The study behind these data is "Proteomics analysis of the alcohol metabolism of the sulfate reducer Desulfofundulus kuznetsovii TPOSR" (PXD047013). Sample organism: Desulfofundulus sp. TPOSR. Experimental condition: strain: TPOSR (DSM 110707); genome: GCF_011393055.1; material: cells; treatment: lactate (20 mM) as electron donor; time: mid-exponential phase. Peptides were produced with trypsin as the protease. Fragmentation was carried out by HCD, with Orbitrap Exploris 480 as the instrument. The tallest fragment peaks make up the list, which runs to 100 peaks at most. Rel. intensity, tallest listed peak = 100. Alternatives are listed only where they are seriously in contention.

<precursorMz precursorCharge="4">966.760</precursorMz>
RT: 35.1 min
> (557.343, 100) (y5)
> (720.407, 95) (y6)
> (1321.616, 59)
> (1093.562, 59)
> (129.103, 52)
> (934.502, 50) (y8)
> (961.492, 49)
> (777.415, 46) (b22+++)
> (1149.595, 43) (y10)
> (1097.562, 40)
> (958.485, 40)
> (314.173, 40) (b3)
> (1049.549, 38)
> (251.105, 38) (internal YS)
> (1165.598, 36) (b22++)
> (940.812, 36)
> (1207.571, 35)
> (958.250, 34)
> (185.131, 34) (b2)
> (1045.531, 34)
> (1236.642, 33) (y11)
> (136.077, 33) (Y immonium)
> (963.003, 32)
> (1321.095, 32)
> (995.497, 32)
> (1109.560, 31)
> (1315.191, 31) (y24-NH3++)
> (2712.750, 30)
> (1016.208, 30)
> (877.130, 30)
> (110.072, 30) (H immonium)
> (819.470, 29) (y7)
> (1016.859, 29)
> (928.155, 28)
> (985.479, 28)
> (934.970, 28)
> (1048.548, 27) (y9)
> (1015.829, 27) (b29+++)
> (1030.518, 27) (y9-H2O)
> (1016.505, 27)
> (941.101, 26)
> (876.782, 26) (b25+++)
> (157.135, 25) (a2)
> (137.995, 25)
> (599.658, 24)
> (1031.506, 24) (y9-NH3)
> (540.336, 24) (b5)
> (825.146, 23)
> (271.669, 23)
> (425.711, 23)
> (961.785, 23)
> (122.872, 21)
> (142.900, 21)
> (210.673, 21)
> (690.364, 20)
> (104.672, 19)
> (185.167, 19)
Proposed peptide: AIEILGGTKGDYSLVHPLDHVNLGQSTNDVYPTALR
Certainty: 90%
PTMs: none; Intensity explained: 42%; Cleavages seen: 11 of 35; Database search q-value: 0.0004; From protein: Aspartate ammonia-lyase (SAMN02745219_01262, A0A1M6ENG9); Residues: 124-159